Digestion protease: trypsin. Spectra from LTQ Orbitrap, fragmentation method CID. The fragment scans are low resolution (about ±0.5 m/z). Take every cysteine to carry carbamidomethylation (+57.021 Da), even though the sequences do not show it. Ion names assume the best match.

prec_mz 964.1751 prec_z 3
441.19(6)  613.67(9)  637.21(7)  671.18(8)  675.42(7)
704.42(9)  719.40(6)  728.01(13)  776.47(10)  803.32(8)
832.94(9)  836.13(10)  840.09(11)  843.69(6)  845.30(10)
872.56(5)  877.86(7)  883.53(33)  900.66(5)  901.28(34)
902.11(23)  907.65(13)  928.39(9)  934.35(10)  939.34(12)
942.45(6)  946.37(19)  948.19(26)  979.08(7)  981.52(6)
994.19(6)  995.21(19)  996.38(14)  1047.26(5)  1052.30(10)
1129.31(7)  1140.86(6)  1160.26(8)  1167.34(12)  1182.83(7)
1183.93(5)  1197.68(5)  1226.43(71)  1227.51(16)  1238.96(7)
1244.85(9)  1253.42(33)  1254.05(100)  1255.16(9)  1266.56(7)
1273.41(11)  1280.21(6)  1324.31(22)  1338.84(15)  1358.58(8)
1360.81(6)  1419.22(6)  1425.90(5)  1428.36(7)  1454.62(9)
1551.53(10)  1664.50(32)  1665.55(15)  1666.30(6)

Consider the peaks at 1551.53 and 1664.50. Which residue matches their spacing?
They sit 112.97 apart, and that matches leucine or isoleucine (L/I) (residue mass 113.08).

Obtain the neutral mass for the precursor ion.
Mass (neutral) 2889.503 Da, computed as (m/z − 1.00728) × 3.

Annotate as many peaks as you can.
mz,ion
901.28,y7
1129.31,y9
1226.43,y10
613.67,y10(2+)
1454.62,y12
728.01,y12(2+)
1140.86,y19(2+)
1254.05,y21(2+)
836.13,y21(3+)
1360.81,y23(2+)
907.65,y23(3+)
948.19,b9
1047.26,b10
1160.26,b11
1273.41,b12
637.21,b12(2+)
1551.53,b14
776.47,b14(2+)
1664.50,b15
832.94,b15(2+)
946.37,b17(2+)
995.21,b18(2+)
1358.58,b24(2+)
902.11,y7 iso1
1227.51,y10 iso1
1665.55,b15 iso1

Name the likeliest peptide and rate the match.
{"GIDVPELSHVILYDLPEVPETYVHR": "firm, 99%"}

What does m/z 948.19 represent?
The peak at m/z 948.19 comes from b9, that is, the first 9 residues (GIDVPELSH), charge 1+.

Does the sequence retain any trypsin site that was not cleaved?
There are none.

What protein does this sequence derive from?
ATP-dependent RNA helicase CshA (C8U37_11537, A0A2T5IGJ4), residues 306 to 330.